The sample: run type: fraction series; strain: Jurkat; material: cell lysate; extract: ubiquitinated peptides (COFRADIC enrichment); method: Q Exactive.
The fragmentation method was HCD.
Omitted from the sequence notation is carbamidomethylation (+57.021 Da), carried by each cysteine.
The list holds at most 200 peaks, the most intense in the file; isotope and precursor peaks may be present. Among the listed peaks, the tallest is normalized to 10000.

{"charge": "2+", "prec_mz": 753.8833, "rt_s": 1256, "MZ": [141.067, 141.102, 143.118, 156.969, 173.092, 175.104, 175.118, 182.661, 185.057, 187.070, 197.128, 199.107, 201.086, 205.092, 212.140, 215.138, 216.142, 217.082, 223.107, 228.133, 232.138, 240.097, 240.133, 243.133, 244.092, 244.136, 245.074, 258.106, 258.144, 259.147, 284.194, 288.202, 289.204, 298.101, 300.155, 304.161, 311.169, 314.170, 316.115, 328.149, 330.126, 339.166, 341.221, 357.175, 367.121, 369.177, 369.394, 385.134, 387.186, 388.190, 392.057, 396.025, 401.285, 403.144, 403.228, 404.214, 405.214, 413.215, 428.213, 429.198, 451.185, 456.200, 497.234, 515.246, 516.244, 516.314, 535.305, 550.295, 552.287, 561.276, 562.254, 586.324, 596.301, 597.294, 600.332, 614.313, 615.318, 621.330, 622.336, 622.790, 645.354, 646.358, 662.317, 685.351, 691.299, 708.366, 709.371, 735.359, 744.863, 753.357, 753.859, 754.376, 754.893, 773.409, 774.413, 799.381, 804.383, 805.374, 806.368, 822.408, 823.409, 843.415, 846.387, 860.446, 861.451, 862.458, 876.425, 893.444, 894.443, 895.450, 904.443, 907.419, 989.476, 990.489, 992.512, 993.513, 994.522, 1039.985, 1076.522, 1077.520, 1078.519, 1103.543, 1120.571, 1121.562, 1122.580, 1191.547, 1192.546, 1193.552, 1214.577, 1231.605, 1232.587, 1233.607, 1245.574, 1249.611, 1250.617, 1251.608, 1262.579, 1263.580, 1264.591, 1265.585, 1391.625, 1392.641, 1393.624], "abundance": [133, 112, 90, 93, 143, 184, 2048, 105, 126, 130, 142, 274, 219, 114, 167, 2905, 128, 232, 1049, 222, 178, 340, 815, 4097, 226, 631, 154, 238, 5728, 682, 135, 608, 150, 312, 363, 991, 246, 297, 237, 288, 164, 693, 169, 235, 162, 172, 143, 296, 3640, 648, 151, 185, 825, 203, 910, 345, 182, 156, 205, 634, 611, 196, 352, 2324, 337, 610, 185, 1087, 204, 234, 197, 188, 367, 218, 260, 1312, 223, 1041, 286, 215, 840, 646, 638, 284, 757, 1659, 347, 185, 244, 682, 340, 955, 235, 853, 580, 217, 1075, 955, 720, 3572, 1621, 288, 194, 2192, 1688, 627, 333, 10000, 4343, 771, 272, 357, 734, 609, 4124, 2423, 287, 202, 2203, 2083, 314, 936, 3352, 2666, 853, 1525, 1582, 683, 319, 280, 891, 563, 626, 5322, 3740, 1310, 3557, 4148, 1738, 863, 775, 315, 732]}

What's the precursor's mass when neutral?
The calculation (m/z − 1.00728) × 2 returns 1505.752 Da.

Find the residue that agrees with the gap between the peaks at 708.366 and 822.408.
They sit 114.042 apart, and that matches asparagine (N) (residue mass 114.043).

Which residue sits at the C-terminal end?
R (arginine).

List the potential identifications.
[+42.0106]-SKEQVANSAFVER
Est. probability: 98%
Alternative assignments: none in contention

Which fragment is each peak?
y8 = 893.444, b2 = 258.144, y11 = 1249.611, y8 13C = 894.443, y9 = 992.512, y11 13C = 1250.617, b3 = 387.186, y7 = 822.408, y10 = 1120.571, y9 13C = 993.513, b4 = 515.246, y1 = 175.118, y6 = 708.366, y7 13C = 823.409, b5 = 614.313, y4 = 550.295, y5 = 621.330, y2 = 304.161, y7-NH3 = 805.374, y10-NH3 = 1103.543, y3 = 403.228, y11-NH3 = 1232.587, b2-H2O = 240.133, y8 13C2 = 895.450, int(EQV-H2O) = 339.166, b2 13C = 259.147, b3 13C = 388.190, b5-H2O = 596.301, b4-H2O = 497.234, y6 13C = 709.371, int(EQ-H2O) = 240.097, b4 13C = 516.244, y8-NH3 = 876.425, y9 13C2 = 994.522, y5 13C = 622.336, b6 = 685.351, y11-H2O = 1231.605, int(EQ) = 258.106, int(EQV) = 357.175, b5 13C = 615.318, int(QV) = 228.133, int(EQVA) = 428.213, int(SAFV) = 405.214, b3-H2O = 369.177, int(QVAN) = 413.215

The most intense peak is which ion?
The m/z 893.444 peak is y8, meaning the last 8 residues (ANSAFVER), charge 1+.

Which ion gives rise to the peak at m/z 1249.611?
What appears at m/z 1249.611 is y11, namely the last 11 residues (EQVANSAFVER), charge 1+.

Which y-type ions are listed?
y1, y2, y3, y4, y5, y6, y7, y8, y9, y10 and y11.

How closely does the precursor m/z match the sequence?
Theory gives m/z 753.8810; the error is then +3.1 ppm.